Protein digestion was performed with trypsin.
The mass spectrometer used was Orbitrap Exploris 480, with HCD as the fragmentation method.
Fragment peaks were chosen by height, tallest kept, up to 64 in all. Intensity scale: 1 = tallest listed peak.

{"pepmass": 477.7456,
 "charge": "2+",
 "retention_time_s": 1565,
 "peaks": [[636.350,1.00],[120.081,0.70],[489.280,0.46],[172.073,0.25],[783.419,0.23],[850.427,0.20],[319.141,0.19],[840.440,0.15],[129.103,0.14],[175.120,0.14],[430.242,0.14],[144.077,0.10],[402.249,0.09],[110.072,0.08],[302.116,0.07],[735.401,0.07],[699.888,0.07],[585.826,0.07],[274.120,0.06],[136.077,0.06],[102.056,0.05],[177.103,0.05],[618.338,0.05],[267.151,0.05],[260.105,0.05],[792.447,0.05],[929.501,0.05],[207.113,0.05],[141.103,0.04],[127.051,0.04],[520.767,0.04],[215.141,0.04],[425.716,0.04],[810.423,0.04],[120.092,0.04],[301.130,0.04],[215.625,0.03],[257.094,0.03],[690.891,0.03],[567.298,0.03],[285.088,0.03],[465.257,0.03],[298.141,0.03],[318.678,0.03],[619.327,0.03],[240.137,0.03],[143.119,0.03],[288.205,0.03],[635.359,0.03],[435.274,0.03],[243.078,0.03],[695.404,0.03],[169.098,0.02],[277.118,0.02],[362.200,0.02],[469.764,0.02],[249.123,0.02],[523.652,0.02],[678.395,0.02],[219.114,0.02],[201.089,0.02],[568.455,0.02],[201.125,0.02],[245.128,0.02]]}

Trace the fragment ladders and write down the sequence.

The precursor appears at m/z 477.7456 with charge 2+; its neutral mass is 953.477 Da.

y ladder as read from the C-terminus, with water plus a proton (19.018) as the base:
y1 175.120: +156.102 = R
y2 288.205: +113.085 = L/I
y3 402.249: +114.044 = N
y4 489.280: +87.031 = S
y5 636.350: +147.070 = F
y6 783.419: +147.069 = F
y7 840.440: +57.021 = G
From the last y ion to the intact peptide (MH+): 114.04 = N

b series, reading in from the N-terminus, initial value a proton (1.007):
b2 172.073: +171.066 = a gap that could be G + N
b3 319.141: +147.068 = F

The assignment is NGFFSNLR, and calculation gives its mass as 953.472 Da. Telling L from I takes more than these masses.

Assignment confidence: high, 99%
Labelled peaks: 175.120 (y1) | 288.205 (y2) | 402.249 (y3) | 489.280 (y4) | 636.350 (y5) | 318.678 (y5²⁺) | 783.419 (y6) | 840.440 (y7) | 172.073 (b2) | 319.141 (b3) | 618.338 (y5-H2O) | 619.327 (y5-NH3) | 301.130 (b3-H2O) | 302.116 (b3-NH3) | 144.077 (a2) | 120.081 (immonium F)